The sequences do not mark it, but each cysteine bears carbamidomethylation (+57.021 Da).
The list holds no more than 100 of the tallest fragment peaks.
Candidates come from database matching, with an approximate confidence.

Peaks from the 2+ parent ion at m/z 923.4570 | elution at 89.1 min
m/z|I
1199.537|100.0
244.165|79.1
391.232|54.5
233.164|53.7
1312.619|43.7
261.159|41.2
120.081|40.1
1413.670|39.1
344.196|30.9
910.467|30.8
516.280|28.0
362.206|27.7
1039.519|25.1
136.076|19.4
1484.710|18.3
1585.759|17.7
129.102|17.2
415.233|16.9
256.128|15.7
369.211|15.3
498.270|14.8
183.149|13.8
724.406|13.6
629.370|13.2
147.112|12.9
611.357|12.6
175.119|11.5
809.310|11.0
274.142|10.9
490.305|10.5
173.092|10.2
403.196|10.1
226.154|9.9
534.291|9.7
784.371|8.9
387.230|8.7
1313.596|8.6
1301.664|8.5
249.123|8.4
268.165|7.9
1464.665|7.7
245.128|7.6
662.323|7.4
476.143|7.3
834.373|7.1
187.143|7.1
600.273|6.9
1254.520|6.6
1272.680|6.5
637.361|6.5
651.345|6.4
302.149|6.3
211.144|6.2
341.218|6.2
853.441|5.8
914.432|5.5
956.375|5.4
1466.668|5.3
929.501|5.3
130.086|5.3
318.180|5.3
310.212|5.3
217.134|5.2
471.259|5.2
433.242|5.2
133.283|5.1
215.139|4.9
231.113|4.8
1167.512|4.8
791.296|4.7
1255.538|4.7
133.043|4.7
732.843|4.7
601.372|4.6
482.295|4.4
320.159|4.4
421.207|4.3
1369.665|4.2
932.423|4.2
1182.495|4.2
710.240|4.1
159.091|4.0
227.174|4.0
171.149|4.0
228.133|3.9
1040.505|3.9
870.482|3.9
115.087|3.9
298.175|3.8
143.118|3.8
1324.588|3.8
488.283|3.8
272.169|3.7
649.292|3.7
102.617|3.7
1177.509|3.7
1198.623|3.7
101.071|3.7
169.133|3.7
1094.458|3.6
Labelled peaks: 147.112: y_1 +K | 244.165: y_2 +P | 391.232: y_3 +F | 490.305: y_4 +V | 637.361: y_5 +F | 724.406: y_6 +S | 853.441: y_7 +E | 910.467: y_8 +G | 1039.519: y_9 +E | 1199.537: y_10 +C | 600.273: y_10++ | 1312.619: y_11 +I | 1413.670: y_12 +T | 1484.710: y_13 +A | 1585.759: y_14 +T | 261.159: b_2 +LF | 362.206: b_3 +T | 433.242: b_4 +A | 534.291: b_5 +T | 129.102: y_1-H2O | 130.086: y_1-NH3 | 226.154: y_2-H2O | 784.371: y_14-H2O++ | 344.196: b_3-H2O | 415.233: b_4-H2O | 516.280: b_5-H2O | 629.370: b_6-H2O | 233.164: a_2 | 173.092: int(TA) | 187.143: int(TI-CO) | 215.139: int(TI) | 217.134: int(FP-CO) | 231.113: int(FT-H2O) | 245.128: int(FP) | 249.123: int(FT) | 256.128: int(TAT-H2O) | 274.142: int(TAT) | 302.149: int(FTA-H2O) | 320.159: int(FTA) | 421.207: int(FTAT) | 476.143: int(CEGE) | 120.081: Imm-F | 133.043: Imm-C(cam)
Candidate sequences:
#1 LFTATICEGESFVFPK | 99%
PTMs: only the fixed ones
Formula: C86H128N18O25S
Share of listed intensity explained: 71%
Cleavages seen: 14 of 15
Measured neutral mass: 1844.899 Da
Stretches of unproven order: L1-F2

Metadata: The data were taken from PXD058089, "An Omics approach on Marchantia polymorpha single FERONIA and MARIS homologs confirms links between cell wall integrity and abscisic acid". The sample originates from Marchantia polymorpha. Experimental condition: run type: fraction series; material: thallus with rhizoids; pooled conditions: Tak-1, Tak-2, Mpfer-1, Mpmri-1; extract: strong cation exchange fractionation; fraction: SCX fraction 8. enzyme=trypsin. Mass spectrometer Q Exactive Plus, fragmentation HCD.